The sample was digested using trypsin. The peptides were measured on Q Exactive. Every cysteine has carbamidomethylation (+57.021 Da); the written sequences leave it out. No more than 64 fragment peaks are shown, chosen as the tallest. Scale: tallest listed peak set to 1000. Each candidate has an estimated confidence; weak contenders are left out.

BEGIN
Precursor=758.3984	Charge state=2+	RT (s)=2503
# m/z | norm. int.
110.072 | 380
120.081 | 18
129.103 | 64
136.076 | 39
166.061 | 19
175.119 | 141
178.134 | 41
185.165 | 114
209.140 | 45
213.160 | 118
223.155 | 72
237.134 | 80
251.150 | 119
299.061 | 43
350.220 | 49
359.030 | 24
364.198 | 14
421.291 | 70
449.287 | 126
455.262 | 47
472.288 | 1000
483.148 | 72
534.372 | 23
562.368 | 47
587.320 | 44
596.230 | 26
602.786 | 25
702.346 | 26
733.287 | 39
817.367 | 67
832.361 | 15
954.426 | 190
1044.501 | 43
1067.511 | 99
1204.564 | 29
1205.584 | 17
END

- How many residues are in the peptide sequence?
  The peptide has 13 residues.

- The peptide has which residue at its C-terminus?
  Arginine, written R.

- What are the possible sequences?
  * LVVHLHDDDPSIR (99%)

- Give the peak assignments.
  {"472.288": "y4", "110.072": "immonium H", "954.426": "y8", "175.119": "y1", "449.287": "b4", "251.150": "internal-HL", "213.160": "b2", "185.165": "a2", "1067.511": "y9", "237.134": "internal-VH", "483.148": "internal-HDDD", "223.155": "internal-HL-28", "421.291": "a4", "817.367": "y7", "350.220": "b6^2", "455.262": "y4-17", "562.368": "b5", "209.140": "internal-VH-28", "587.320": "y5", "1044.501": "b9", "1204.564": "y10", "702.346": "y6", "602.786": "y10^2", "534.372": "a5"}

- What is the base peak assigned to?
  m/z 472.288 = y4; the last 4 residues (PSIR), charge 1+.

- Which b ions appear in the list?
  b2, b4, b5, b6 and b9.

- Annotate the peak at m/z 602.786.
  At m/z 602.786 the ion is y10^2, which denotes the last 10 residues (HLHDDDPSIR), charge 2+.